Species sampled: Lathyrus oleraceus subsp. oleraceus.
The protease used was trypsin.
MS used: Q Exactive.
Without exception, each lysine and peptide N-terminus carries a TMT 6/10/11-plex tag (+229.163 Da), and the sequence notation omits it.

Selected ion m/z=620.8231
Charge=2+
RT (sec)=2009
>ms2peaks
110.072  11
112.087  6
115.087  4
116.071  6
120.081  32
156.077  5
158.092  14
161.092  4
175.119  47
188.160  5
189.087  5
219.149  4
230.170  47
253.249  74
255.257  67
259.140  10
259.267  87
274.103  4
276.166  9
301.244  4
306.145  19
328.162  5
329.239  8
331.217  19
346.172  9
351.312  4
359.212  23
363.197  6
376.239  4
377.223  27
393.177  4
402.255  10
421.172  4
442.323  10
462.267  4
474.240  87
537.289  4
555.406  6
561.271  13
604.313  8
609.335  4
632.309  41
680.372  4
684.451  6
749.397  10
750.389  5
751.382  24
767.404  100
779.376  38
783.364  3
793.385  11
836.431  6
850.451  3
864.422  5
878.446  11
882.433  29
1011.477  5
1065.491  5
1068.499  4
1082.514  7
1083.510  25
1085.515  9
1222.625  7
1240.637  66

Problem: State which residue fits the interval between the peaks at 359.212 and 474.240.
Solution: Gap: 115.028 | Match: asparagine (N) with deamidation | Residue mass: 115.027

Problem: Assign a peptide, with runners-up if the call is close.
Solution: EN(deam)SAFVSTR, firm

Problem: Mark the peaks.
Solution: 767.40 (y_7); 474.24 (b_2); 1240.64 (precursor); 230.17 (intact tag); 175.12 (y_1); 632.31 (b_4); 779.38 (b_5); 120.08 (immonium F); 882.43 (y_8); 751.38 (a_5); 359.21 (b_1); 331.22 (a_1); 306.15 (int(SAF)); 158.09 (y_1-NH3); 561.27 (b_3); 878.45 (b_6); 749.40 (y_7-H2O); 259.14 (y_2-NH3); 276.17 (y_2); 346.17 (y_3-NH3); 604.31 (a_4); 363.20 (y_3); 112.09 (immonium R-NH3); 864.42 (y_8-H2O); 189.09 (int(ST)); 161.09 (int(ST-CO)); 274.10 (int(N(deam)SA)); 680.37 (y_6); 421.17 (int(N(deam)SAF)); 609.34 (y_5); 462.27 (y_4); 850.45 (a_6)

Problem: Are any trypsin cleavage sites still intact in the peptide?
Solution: Zero.